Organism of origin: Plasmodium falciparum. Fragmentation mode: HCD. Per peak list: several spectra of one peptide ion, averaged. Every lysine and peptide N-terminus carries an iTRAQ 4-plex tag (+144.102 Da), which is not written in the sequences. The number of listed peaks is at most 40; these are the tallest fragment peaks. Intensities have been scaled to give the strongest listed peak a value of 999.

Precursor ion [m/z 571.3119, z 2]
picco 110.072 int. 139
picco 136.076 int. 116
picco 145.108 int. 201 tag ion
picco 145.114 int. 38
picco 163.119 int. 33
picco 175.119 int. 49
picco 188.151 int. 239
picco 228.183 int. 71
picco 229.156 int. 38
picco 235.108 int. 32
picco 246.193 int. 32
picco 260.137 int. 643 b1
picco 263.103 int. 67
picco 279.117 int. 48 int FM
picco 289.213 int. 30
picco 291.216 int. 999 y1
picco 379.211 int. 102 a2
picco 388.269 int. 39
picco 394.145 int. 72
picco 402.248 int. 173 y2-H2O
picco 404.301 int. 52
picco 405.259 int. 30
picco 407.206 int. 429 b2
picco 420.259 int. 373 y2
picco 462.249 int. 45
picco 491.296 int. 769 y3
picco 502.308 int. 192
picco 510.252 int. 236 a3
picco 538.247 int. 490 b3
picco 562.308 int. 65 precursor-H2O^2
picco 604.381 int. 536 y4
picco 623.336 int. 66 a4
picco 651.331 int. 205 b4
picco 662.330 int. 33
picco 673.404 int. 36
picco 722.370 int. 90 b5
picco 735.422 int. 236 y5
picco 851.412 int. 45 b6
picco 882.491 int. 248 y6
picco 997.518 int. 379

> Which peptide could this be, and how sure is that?
DFMLAEK 99%

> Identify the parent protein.
Vacuolar iron transporter (VIT, Q8I5I0), residues 104 to 110.